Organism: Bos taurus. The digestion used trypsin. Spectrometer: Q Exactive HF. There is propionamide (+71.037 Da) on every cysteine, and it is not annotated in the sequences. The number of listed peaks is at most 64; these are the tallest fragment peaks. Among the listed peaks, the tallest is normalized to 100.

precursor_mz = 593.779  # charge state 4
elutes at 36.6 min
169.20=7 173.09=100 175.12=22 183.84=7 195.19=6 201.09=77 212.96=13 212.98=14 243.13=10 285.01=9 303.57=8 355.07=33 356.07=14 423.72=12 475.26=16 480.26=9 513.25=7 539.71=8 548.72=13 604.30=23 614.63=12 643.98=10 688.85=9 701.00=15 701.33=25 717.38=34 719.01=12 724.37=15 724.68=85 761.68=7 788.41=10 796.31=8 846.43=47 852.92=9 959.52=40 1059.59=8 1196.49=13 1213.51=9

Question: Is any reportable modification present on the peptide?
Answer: No modification to report.

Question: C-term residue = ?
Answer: Arginine (R)

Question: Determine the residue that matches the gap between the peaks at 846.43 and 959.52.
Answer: The step is 113.09; leucine or isoleucine (L/I) has residue mass 113.08 and matches it.

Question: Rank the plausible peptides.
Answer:
1. AEAGDSHEQASGSSVLELEKGDR: 0.99

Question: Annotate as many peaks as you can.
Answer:
- 173.09: a2
- 175.12: y1
- 201.09: b2
- 243.13: int. LE
- 423.72: y7^2
- 475.26: y4
- 480.26: y8^2
- 604.30: y5
- 614.63: y17^3
- 688.85: y13^2
- 701.00: y20^3
- 701.33: y20^3 iso1
- 717.38: y6
- 724.37: y14^2
- 724.68: y21^3
- 788.41: y15^2
- 846.43: y7
- 852.92: y16^2
- 959.52: y8

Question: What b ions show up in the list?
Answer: b2.